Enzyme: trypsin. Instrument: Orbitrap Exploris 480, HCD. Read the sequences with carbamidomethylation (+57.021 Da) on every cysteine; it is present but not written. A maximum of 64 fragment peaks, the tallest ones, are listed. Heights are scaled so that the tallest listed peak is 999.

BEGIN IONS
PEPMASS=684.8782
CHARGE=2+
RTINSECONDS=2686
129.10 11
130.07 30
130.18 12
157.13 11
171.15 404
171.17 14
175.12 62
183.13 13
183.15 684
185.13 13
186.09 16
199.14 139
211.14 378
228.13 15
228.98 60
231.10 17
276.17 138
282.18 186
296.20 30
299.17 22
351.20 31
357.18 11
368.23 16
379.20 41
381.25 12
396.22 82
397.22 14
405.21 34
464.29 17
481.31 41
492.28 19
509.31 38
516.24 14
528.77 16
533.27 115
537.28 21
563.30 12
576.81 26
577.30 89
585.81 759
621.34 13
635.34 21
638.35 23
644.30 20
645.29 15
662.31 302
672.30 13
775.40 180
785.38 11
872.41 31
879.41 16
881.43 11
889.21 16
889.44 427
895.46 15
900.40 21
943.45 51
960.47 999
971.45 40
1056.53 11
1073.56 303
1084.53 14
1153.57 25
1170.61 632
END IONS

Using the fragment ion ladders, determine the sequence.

The precursor has m/z 684.8782 and charge 2+, which gives a neutral mass of 1367.742 Da.

The y series goes from the C-terminus, and its starting value is water plus a proton (19.018):
y1 175.12: +156.10 = R
y2 276.17: +101.05 = T
y3 405.21: +129.04 = E
y4 533.27: +128.06 = Q
y5 662.31: +129.04 = E
y6 775.40: +113.09 = L/I
y7 889.44: +114.04 = N
y8 960.47: +71.03 = A
y9 1073.56: +113.09 = L/I
y10 1170.61: +97.05 = P
From: last y ion; to: whole peptide (MH+); difference: 198.14 = perhaps V + V

b ions in order from the N-terminus, measured from a proton (1.007):
b2 199.14: +198.13 = perhaps V + V
b3 296.20: +97.06 = P

These steps get as far as <198.13>PLANLEQETR, leaving the gaps open. Read L as L or I.

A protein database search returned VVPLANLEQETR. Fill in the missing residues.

198.13 Da is VV, whose residues add up to 198.137.
Total: 1367.741 Da calculated, 1367.742 Da from the precursor.

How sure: firm
Matched peaks:
LA-CO internal	157.13
a(2)+	171.15
y(1)+	175.12
PL-CO internal	183.15
LA internal	185.13
AN internal	186.09
b(2)+	199.14
PL internal	211.14
NL internal	228.13
ET internal	231.10
y(2)+	276.17
PLA internal	282.18
b(3)+	296.20
LAN internal	299.17
NLE internal	357.18
y(6)-H2O++	379.20
VPLA internal	381.25
PLAN internal	396.22
y(3)+	405.21
y(4)-NH3+	516.24
y(9)-NH3++	528.77
y(4)+	533.27
y(9)++	537.28
y(10)-H2O++	576.81
y(10)-NH3++	577.30
y(10)++	585.81
y(11)++	635.34
PLANLE internal	638.35
y(5)-H2O+	644.30
y(5)+	662.31
y(6)+	775.40
y(7)-NH3+	872.41
y(7)+	889.44
y(8)-NH3+	943.45
y(8)+	960.47
y(9)-NH3+	1056.53
y(9)+	1073.56
y(10)+	1170.61